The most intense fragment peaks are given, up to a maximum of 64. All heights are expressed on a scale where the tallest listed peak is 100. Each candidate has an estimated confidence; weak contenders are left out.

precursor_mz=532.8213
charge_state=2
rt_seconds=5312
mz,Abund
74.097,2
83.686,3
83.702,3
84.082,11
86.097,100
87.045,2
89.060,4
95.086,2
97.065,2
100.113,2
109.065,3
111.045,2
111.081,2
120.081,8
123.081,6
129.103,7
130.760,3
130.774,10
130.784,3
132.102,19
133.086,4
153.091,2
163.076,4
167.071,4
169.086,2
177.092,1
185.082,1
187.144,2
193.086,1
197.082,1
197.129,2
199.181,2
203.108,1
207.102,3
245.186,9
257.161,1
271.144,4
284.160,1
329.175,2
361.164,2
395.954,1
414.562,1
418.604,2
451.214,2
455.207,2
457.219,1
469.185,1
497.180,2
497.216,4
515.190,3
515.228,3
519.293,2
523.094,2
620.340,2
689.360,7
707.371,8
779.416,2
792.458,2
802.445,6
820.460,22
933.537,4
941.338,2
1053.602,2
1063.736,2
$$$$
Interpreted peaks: y1 +L = 132.102; y2 +L = 245.186; b2 +KQ = 257.161; b4 +YV = 519.293; b5 +T = 620.340; b6 +S = 707.371; b7 +L = 820.460; b8 +L = 933.537; b6-H2O = 689.360; b7-H2O = 802.445; a7 = 792.458; immonium K-NH3 = 84.082; immonium L/I = 86.097
Peptide call: KQYVTSLLL [near certain, 99%]
PTMs: none
Error: +0.3 ppm
Share of listed intensity explained: 59%
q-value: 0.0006
Species: Homo sapiens
Measured neutral mass: 1063.628 Da

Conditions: The sample originates from Homo sapiens. Sample conditions: material: leukemic blasts; clinical group: acute myeloid leukemia; extract: MHC class I peptides. No protease digestion was performed before the peptides were measured. Measured on Q Exactive HF.